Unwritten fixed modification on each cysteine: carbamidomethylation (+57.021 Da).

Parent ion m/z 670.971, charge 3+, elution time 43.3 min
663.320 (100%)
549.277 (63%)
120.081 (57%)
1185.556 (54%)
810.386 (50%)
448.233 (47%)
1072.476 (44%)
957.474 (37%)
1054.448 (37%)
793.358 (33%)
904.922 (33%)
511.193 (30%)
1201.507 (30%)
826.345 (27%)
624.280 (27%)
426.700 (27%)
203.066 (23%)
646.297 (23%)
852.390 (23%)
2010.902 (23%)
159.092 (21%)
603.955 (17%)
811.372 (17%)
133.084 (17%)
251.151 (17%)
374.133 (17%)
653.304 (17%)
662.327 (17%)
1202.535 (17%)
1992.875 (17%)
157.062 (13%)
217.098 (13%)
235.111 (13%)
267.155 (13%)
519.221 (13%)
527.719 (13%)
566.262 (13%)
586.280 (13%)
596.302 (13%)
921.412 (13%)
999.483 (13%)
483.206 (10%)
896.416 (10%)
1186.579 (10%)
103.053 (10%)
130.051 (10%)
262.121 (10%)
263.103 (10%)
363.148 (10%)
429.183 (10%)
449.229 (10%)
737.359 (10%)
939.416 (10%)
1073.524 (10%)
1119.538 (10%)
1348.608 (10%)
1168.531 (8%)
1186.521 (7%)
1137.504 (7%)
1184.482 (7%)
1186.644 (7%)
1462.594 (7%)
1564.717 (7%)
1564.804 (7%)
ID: DSPM[+15.9949]EHILDFFNTWSR [near certain]
Elemental formula: C90H127N23O28S | Monoisotopic mass: 2009.8942 Da | Bonds covered: 8 of 15
Fragment matches:
448.233 y3
549.277 y4
663.320 y5
810.386 y6
957.474 y7
1072.476 y8
1185.556 y9
904.922 y14^2+
203.066 b2
826.345 b7
939.416 b8
1054.448 b9
527.719 b9^2+
1201.507 b10
1348.608 b11
646.297 y5-NH3
793.358 y6-NH3
1168.531 y9-NH3
896.416 y14-NH3^2+
921.412 b8-H2O
2010.902 precursor
251.151 internal HI
263.103 internal DF
511.193 internal PM[+15.9949]EH
624.280 internal PM[+15.9949]EHI
737.359 internal PM[+15.9949]EHIL
120.081 imm. F
159.092 imm. W

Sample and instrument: Proteins were subjected to digestion with trypsin. The experiment used TripleTOF 5600 as its mass spectrometer.